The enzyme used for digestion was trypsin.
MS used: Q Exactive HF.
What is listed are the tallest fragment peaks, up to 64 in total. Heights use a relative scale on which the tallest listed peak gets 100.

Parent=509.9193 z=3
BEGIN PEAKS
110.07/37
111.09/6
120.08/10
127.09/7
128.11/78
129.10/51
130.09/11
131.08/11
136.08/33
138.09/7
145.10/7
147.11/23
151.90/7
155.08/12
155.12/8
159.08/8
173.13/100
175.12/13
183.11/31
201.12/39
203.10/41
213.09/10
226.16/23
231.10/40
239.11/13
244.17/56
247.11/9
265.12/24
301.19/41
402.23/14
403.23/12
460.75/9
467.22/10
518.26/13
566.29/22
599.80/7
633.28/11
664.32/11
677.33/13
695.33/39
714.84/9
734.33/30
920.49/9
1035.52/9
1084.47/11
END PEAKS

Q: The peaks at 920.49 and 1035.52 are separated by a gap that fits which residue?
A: With a residue mass of 115.03, aspartate (D) matches the gap of 115.03.

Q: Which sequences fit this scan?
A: VTEYDGRGTFTGPK
Certainty: confident, 99%

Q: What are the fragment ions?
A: 120.08 = immonium F, 127.09 = int GP-CO, 129.10 = y1-H2O, 130.09 = y1-NH3, 131.08 = int GT-CO, 136.08 = immonium Y, 147.11 = y1, 155.08 = int GP, 159.08 = int GT, 173.13 = a2, 183.11 = b2-H2O, 201.12 = b2, 203.10 = int TE-CO, 213.09 = int TE-H2O, 226.16 = y2-H2O, 231.10 = int TE, 244.17 = y2, 301.19 = y3, 402.23 = y4, 460.75 = y9++, 518.26 = y10++, 599.80 = y11++, 664.32 = y12++, 714.84 = y13++, 920.49 = y9, 1035.52 = y10

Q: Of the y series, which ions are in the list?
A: y1, y2, y3, y4, y9, y10, y11, y12 and y13.

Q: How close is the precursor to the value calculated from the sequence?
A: Taking 509.9195 as the calculated m/z, the error equals -0.3 ppm.

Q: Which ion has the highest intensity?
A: m/z: 173.13 | Ion: a2 | Description: the first 2 residues (VT), charge 1+, minus CO

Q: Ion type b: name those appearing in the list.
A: b2.